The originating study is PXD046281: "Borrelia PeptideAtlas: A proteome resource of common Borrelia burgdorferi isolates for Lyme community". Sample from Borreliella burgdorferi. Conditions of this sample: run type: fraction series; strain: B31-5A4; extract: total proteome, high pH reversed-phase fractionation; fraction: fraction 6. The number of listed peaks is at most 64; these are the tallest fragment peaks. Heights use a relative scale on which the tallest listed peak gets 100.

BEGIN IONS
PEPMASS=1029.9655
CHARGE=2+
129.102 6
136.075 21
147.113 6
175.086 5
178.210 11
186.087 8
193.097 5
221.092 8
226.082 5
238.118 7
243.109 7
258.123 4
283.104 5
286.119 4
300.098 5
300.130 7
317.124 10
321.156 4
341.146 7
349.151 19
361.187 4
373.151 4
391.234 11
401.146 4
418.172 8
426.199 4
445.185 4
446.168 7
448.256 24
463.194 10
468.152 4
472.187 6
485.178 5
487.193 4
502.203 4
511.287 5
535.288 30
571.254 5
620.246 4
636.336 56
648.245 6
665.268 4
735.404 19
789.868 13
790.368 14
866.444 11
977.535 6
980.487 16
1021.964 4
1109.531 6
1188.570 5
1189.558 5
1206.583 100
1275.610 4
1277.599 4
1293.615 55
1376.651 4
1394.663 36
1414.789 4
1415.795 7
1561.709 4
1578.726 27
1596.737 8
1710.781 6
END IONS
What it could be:
1. YGQNW[Oxidation]TSPENMVTSGPFK	99%
Mods: oxidation on W5; Molecular formula: C91H131N23O30S; Error: +0.6 ppm; Cleavages seen: 15 of 17; Residues the ladder does not order: Y1-G2, P16-F17
Labelled peaks: 147.113 (y(1) +K) | 391.234 (y(3) +PF) | 448.256 (y(4) +G) | 535.288 (y(5) +S) | 636.336 (y(6) +T) | 735.404 (y(7) +V) | 866.444 (y(8) +M) | 980.487 (y(9) +N) | 1109.531 (y(10) +E) | 1206.583 (y(11) +P) | 1293.615 (y(12) +S) | 1394.663 (y(13) +T) | 1596.737 (y(14) +W[Oxidation]) | 1710.781 (y(15) +N) | 221.092 (b(2) +YG) | 349.151 (b(3) +Q) | 463.194 (b(4) +N) | 665.268 (b(5) +W[Oxidation]) | 129.102 (y(1)-H2O) | 1188.570 (y(11)-H2O) | 1189.558 (y(11)-NH3) | 1275.610 (y(12)-H2O) | 1376.651 (y(13)-H2O) | 1578.726 (y(14)-H2O) | 789.868 (y(14)-H2O 2+) | 445.185 (b(4)-H2O) | 446.168 (b(4)-NH3) | 648.245 (b(5)-NH3) | 193.097 (a(2)) | 321.156 (a(3)) | 186.087 (internal GQ) | 243.109 (internal QN) | 300.130 (internal GQN) | 317.124 (internal NW[Oxidation]) | 341.146 (internal PEN) | 418.172 (internal NW[Oxidation]T) | 472.187 (internal PENM) | 502.203 (internal GQNW[Oxidation]) | 571.254 (internal PENMV) | 136.075 (immonium Y) | 790.368 (y(14)-H2O 2+ isotope)